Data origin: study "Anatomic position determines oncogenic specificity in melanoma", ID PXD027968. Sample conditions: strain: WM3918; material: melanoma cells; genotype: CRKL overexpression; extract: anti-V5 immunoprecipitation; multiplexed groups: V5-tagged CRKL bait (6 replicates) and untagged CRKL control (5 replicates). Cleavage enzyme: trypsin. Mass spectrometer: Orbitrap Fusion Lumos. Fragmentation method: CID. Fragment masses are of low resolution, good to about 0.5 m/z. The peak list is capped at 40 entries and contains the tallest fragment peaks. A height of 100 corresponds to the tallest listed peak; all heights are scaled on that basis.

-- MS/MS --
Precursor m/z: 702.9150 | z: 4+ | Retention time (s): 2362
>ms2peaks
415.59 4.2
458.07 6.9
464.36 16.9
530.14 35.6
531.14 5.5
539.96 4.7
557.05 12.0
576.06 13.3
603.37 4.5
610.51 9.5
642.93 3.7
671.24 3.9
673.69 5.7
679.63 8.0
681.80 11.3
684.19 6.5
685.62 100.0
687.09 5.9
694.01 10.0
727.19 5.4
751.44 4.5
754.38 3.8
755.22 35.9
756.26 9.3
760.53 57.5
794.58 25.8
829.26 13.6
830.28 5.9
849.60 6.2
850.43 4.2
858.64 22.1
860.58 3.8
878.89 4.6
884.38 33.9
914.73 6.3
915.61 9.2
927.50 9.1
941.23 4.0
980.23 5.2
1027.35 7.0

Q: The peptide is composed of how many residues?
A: Residue count: 18.

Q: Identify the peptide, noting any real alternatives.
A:
#1 (+229.16)-GQDPGAPQLQSESK(+229.16)PPK(+229.16)K(+229.16)	99%

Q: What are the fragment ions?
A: 464.36 -> y4++; 530.14 -> b3; 531.14 -> b3 isotope; 610.51 -> y10+++; 642.93 -> y5++; 684.19 -> b5; 685.62 -> y12+++; 755.22 -> b6; 756.26 -> b6 isotope; 760.53 -> y15+++; 794.58 -> y8++; 858.64 -> y9++; 927.50 -> y4; 980.23 -> b8

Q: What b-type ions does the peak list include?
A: b3, b5, b6 and b8.

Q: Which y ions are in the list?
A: y4, y5, y8, y9, y10, y12 and y15.

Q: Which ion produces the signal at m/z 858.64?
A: The peak at m/z 858.64 is the ion y9++, which here means the last 9 residues (QSESKPPKK), charge 2+.

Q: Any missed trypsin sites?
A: 1, namely after K17.